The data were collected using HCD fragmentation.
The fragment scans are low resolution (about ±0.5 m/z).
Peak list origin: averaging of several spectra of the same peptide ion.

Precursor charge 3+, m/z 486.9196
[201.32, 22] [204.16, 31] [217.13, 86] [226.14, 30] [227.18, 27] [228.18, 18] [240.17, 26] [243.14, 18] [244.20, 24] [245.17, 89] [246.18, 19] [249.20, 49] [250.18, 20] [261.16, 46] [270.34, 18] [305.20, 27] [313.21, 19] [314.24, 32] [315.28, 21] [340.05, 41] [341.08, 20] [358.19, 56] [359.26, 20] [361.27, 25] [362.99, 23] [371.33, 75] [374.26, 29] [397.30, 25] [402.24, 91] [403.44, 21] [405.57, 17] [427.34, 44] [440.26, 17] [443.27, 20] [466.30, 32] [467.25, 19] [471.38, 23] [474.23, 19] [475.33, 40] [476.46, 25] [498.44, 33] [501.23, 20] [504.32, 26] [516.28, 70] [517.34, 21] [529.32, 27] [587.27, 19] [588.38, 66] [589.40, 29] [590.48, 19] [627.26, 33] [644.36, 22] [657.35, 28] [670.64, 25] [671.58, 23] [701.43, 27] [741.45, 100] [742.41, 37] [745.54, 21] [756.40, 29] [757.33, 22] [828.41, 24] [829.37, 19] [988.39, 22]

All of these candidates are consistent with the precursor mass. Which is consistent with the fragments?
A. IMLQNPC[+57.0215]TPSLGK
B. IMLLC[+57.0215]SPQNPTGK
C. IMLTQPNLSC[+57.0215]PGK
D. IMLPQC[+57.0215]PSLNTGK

It's B: IMLLC[+57.0215]SPQNPTGK. b and y ions with a match: 4 for A, 13 for B, 5 for C and 4 for D.

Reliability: near certain, 99%
Fragment matches: y2 = 204.16; y3 = 305.20; y4 = 402.24; y5 = 516.28; y6 = 644.36; y7 = 741.45; y7 2+ = 371.33; y8 = 828.41; y9 = 988.39; b2 = 245.17; b3 = 358.19; b4 = 471.38; b9 2+ = 529.32; a2 = 217.13; a4 = 443.27; b3 13C = 359.26; y4 13C = 403.44; y5 13C = 517.34; y7 13C = 742.41